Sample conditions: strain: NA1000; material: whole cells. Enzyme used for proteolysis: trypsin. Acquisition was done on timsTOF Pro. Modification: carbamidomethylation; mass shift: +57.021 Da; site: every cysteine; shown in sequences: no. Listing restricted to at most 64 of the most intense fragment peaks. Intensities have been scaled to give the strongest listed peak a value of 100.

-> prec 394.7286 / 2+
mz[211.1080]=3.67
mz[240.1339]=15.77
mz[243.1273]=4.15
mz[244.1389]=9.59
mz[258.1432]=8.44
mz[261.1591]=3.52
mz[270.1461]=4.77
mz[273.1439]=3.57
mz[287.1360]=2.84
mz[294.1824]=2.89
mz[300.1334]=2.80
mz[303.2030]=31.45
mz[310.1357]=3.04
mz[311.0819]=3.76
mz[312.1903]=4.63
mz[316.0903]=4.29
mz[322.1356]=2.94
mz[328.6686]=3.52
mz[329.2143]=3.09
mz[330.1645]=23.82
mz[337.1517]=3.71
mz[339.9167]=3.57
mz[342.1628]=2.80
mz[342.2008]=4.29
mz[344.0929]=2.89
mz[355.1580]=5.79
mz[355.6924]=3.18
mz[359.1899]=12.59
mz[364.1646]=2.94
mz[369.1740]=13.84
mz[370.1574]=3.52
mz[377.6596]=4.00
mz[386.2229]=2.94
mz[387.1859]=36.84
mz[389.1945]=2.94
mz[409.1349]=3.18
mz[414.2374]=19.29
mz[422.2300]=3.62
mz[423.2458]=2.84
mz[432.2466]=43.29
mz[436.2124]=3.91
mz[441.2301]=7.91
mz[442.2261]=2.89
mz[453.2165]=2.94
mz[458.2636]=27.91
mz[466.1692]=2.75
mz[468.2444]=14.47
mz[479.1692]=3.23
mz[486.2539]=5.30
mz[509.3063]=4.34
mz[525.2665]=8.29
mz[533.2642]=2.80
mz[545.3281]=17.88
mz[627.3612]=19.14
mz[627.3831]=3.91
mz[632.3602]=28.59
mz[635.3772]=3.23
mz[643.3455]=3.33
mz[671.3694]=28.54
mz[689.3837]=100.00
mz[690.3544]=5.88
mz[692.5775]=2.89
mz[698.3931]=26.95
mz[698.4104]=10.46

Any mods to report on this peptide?
No, nothing to report.

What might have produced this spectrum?
VGSLEVGK 98%

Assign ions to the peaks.
int GSL-H2O 240.1339, int GSL 258.1432, y3 303.2030, int SLE 330.1645, int LEV 342.2008, int GSLE 387.1859, y4-H2O 414.2374, y4 432.2466, a5 458.2636, b5-H2O 468.2444, b5 486.2539, y5 545.3281, y6 632.3602, y7-H2O 671.3694, y7 689.3837

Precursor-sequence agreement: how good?
Calculation gives m/z 394.7293, hence an error of -1.7 ppm.

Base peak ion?
The signal at m/z 689.3837 corresponds to y7, namely the last 7 residues (GSLEVGK), charge 1+.